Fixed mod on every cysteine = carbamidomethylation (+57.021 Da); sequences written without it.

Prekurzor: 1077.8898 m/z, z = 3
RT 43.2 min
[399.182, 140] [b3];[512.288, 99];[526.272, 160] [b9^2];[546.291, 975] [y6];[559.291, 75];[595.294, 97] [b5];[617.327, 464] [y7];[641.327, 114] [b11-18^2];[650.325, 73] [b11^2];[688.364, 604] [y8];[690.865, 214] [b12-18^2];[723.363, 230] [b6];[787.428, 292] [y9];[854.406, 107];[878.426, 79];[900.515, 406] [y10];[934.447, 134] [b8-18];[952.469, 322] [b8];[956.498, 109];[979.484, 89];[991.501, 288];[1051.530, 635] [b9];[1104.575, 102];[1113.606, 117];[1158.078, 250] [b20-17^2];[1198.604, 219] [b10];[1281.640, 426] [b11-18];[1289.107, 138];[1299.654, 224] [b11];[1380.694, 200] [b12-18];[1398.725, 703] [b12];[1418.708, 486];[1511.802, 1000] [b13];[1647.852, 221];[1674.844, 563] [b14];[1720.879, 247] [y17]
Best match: HFNPVQTQVFTVLYNTNDNVLVAAPTGSGK
Conf.: very strong
Modifications: none
Molecular formula: C145H223N39O45
Theoretical neutral mass: 3230.6360 Da
Mass error: +3.6 ppm
Bond coverage: 15 of 29
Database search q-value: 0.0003
Precursor neutral mass: 3230.648 Da

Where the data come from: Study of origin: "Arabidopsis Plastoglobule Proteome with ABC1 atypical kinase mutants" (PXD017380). Sample origin: Arabidopsis thaliana. Conditions of this sample: strain: Col-0; time: 2.5 weeks growth; medium: soil, 16 hour photoperiod. Digestion: trypsin. The instrument was Q Exactive.